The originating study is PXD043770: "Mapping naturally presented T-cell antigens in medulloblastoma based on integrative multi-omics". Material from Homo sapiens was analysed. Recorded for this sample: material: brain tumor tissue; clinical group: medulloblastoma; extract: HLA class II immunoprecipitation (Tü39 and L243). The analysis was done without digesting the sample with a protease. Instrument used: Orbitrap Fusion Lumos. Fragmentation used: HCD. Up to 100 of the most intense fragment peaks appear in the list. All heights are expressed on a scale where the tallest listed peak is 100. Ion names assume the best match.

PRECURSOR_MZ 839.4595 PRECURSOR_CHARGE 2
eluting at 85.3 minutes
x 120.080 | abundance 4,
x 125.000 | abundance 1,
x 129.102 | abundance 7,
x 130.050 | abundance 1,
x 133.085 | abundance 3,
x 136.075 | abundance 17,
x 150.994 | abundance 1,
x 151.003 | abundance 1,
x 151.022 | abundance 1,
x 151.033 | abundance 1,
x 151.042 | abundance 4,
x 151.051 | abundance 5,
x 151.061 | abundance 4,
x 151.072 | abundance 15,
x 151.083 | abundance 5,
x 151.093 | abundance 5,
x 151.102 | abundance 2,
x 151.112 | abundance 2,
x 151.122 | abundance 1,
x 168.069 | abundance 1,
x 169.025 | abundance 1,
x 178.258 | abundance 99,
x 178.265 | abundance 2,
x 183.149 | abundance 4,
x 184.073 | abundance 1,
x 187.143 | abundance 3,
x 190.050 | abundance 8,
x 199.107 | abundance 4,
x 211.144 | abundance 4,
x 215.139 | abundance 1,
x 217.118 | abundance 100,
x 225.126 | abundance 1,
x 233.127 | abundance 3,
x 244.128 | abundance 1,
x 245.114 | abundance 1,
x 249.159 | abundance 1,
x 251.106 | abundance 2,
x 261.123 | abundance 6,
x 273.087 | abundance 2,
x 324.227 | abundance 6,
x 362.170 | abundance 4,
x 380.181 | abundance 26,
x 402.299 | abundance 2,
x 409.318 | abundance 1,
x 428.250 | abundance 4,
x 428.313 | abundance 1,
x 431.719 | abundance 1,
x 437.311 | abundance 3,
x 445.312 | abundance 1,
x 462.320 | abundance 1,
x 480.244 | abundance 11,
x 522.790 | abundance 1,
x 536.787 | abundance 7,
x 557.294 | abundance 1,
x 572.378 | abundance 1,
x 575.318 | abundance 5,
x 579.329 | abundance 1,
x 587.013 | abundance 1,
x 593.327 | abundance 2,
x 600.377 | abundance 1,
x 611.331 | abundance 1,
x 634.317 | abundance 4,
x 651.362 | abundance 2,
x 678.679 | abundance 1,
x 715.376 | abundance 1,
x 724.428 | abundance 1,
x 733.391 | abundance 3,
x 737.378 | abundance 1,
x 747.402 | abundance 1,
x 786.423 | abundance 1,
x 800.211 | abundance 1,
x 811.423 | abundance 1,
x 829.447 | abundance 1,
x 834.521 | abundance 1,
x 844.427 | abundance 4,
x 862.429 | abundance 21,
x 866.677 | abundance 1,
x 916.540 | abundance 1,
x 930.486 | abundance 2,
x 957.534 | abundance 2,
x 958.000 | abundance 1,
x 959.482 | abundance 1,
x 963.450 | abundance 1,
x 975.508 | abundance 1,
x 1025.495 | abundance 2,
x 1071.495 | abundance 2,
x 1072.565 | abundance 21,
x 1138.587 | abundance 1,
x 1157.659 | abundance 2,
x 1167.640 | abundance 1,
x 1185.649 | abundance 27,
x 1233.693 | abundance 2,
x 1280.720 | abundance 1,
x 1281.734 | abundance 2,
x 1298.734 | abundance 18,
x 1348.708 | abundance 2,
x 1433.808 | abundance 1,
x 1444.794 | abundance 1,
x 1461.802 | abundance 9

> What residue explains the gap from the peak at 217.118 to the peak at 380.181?
A residue mass of 163.063, that of tyrosine (Y), matches the observed gap of 163.063.

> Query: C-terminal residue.
Residue: threonine (T).

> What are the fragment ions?
217.118 y2; 380.181 y3; 428.250 b4; 575.318 b5; 733.391 b7; 862.429 b8; 431.719 b8(2+); 959.482 b9; 480.244 b9(2+); 1072.565 b10; 536.787 b10(2+); 1185.649 b11; 593.327 b11(2+); 1298.734 b12; 1461.802 b13; 199.107 y2-H2O; 362.170 y3-H2O; 715.376 b7-H2O; 844.427 b8-H2O; 1167.640 b11-H2O; 1280.720 b12-H2O; 1157.659 a11; 1433.808 a13; 183.149 int. PL-CO; 211.144 int. PL; 233.127 int. YP-CO; 261.123 int. YP; 324.227 int. PLL; 437.311 int. PLLI; 600.377 int. PLLIY; 120.080 F immonium; 136.075 Y immonium; 1281.734 b12-H2O+i

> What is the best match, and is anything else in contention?
DLKAFSAEPLLIYPT
Conf.: near certain, 99%

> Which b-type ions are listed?
b4, b5, b7, b8, b9, b10, b11, b12 and b13.